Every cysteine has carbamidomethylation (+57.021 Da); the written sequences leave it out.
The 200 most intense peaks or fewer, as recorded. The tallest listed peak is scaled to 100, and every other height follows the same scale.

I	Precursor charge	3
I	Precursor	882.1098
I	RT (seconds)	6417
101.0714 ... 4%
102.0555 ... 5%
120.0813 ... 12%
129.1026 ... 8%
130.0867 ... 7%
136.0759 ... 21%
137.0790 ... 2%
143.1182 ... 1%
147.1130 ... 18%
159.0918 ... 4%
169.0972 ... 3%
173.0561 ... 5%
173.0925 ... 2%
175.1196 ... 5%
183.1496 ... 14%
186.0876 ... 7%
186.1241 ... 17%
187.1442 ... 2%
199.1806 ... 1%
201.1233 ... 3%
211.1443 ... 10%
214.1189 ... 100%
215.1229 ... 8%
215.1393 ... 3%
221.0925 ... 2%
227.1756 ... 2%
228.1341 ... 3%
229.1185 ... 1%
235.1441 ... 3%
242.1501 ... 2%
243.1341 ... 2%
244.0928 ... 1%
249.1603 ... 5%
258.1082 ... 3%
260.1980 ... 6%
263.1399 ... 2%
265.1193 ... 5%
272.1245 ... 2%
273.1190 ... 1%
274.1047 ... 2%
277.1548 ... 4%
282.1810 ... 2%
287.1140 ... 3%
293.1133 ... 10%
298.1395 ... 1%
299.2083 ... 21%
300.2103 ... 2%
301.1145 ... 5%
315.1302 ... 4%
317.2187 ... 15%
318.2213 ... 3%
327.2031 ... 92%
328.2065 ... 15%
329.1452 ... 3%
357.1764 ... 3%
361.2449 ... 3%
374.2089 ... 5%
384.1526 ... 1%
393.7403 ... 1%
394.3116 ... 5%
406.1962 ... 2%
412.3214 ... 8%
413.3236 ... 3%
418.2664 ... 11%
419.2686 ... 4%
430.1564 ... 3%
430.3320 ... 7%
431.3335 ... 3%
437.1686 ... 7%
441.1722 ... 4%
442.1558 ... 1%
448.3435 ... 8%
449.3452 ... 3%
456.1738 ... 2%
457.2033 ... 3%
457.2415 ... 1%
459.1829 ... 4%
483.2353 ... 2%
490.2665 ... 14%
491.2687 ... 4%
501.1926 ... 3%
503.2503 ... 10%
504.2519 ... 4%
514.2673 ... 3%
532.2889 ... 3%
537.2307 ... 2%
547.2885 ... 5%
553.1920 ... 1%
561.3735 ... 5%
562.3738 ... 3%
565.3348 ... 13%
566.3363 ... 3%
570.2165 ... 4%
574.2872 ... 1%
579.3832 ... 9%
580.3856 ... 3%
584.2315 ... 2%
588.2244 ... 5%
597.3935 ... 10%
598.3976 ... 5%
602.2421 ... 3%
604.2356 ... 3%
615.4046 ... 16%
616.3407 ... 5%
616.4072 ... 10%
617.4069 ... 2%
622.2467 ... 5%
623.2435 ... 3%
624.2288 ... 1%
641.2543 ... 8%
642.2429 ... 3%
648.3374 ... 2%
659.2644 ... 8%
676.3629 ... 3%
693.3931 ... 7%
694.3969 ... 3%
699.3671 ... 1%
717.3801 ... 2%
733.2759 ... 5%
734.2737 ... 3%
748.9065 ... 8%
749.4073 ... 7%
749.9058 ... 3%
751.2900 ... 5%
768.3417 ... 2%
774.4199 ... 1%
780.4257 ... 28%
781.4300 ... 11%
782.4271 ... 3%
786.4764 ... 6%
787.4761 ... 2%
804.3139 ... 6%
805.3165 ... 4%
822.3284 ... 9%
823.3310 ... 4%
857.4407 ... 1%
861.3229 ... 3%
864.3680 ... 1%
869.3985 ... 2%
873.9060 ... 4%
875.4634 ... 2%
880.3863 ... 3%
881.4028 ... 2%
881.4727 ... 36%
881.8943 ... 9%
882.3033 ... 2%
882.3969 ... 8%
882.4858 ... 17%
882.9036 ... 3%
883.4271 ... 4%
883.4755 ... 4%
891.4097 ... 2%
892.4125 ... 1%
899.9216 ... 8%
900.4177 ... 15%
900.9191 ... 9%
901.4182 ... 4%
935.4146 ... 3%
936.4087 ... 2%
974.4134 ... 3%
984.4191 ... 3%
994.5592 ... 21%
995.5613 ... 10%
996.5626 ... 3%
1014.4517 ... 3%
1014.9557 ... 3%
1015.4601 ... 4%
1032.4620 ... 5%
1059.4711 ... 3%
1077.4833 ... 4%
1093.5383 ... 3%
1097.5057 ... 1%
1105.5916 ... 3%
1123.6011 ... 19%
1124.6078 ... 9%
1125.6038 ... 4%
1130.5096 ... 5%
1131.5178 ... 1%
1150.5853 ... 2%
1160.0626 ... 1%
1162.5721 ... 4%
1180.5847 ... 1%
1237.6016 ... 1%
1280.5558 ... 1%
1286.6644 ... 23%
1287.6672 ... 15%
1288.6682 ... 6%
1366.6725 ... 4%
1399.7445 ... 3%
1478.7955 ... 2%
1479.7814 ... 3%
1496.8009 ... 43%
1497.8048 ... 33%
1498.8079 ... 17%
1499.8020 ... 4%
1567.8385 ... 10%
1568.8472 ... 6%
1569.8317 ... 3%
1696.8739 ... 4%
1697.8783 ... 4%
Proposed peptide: (carb)-GIIYGTDGQEAPIYELTSQFTGLK (99%)
Chemical formula: C119H182N28O40 | Calculated mass: 2643.3068 Da | Mass error: +0.3 ppm | Intensity explained: 66% | From protein: Caspase-8 (CASP8, Q14790) | Residues: 321-344 | Organism: Homo sapiens | Stretches of unproven order: G1-I2, D7-Q9, L16-T17
Ion assignments: Q immonium at 101.07, E immonium at 102.06, F immonium at 120.08, y1-H2O at 129.10, y1-NH3 at 130.09, Y immonium at 136.08, Y immonium M+1 at 137.08, y1 at 147.11, int AP at 169.10, int DG at 173.06, int PI-CO at 183.15, int GQ at 186.09, a2 at 186.12, int LT-CO at 187.14, int II-CO at 199.18, y4-NH3^2 at 201.12, int PI at 211.14, b2 at 214.12, b2 M+1 at 215.12, int LT at 215.14, int YG at 221.09, int II at 227.18, int EL at 243.13, int IY-CO at 249.16, int QE at 258.11, y2 at 260.20, int YE-CO at 265.12, int GTD at 274.10, int IY at 277.15, int API at 282.18, int YE at 293.11, int EAP at 298.14, a3 at 299.21, a3 M+1 at 300.21, int DGQ at 301.11, int GQE at 315.13, y3 at 317.22, y3 M+1 at 318.22, b3 at 327.20, b3 M+1 at 328.21, int QEA at 329.15, int PIY at 374.21, int IYE at 406.20, y4 at 418.27, y4 M+1 at 419.27, int DGQE at 430.16, int YGTD at 437.17, b4 at 490.27, b4 M+1 at 491.27, int PIYE at 503.25, int PIYE M+1 at 504.25, b5 at 547.29, y5 at 565.33, y5 M+1 at 566.34, b6 at 648.34, y6-NH3 at 676.36, y6 at 693.39, y6 M+1 at 694.40, int PIYELT at 717.38, y13^2 at 748.91, y13^2 M+1 at 749.41, y13^2 M+2 at 749.91, y7 at 780.43, y7 M+1 at 781.43, y7 M+2 at 782.43, y9 at 994.56, y9 M+1 at 995.56, y9 M+2 at 996.56, b10-H2O at 1059.47, b10 at 1077.48, y10-H2O at 1105.59, y10 at 1123.60, y10 M+1 at 1124.61, y10 M+2 at 1125.60, b11-H2O at 1130.51, b11-H2O M+1 at 1131.52, y11 at 1286.66, y11 M+1 at 1287.67, y11 M+2 at 1288.67, y12 at 1399.74, y13-H2O at 1478.80, y13-NH3 at 1479.78, y13 at 1496.80, y13 M+1 at 1497.80, y13 M+2 at 1498.81, y13 M+3 at 1499.80, y14 at 1567.84, y14 M+1 at 1568.85, y15 at 1696.87, y15 M+1 at 1697.88

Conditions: Sampled organism(s): Homo sapiens. Proteolysis: trypsin. Spectra were acquired by HCD fragmentation.